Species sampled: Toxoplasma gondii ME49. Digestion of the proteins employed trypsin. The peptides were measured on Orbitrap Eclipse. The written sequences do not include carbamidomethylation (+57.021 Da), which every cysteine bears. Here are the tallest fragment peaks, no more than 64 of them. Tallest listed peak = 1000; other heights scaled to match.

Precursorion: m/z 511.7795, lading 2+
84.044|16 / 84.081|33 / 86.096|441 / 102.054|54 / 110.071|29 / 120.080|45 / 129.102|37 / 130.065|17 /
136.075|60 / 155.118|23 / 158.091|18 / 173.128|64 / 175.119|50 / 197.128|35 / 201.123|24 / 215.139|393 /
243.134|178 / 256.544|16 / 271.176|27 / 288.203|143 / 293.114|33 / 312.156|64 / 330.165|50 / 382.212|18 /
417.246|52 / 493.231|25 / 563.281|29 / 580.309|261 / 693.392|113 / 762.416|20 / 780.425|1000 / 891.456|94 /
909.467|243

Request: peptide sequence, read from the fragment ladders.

Precursor at m/z 511.7795 and 2+, hence neutral mass 1021.544 Da.

y-ion series, C-terminus onward, starting at 19.018 (water plus a proton):
y1 175.119: +156.101 = R
y2 288.203: +113.084 = L/I
y3 417.246: +129.043 = E
y4 580.309: +163.063 = Y
y5 693.392: +113.083 = L/I
y6 780.425: +87.033 = S
y7 909.467: +129.042 = E
MH+ minus the last y ion: 113.08 = L/I

From the N-terminus, the b series, with one proton (1.007) as its origin:
b2 243.134: +242.127 = perhaps E + L/I, or K + N (order unknown)
b3 330.165: +87.031 = S

Match: LESIYEIR, calculated mass 1021.544 Da. Caveat: nothing in these steps tells L from I.

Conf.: confident, 99%
Ions assigned:
175.119: y(1)
288.203: y(2)
417.246: y(3)
580.309: y(4)
693.392: y(5)
780.425: y(6)
909.467: y(7)
243.134: b(2)
330.165: b(3)
158.091: y(1)-17
271.176: y(2)-17
563.281: y(4)-17
762.416: y(6)-18
891.456: y(7)-18
312.156: b(3)-18
215.139: a(2)
173.128: int. SI-28
201.123: int. SI
293.114: int. YE
493.231: int. ESIY
84.044: imm. E-18
86.096: imm. L/I
102.054: imm. E
136.075: imm. Y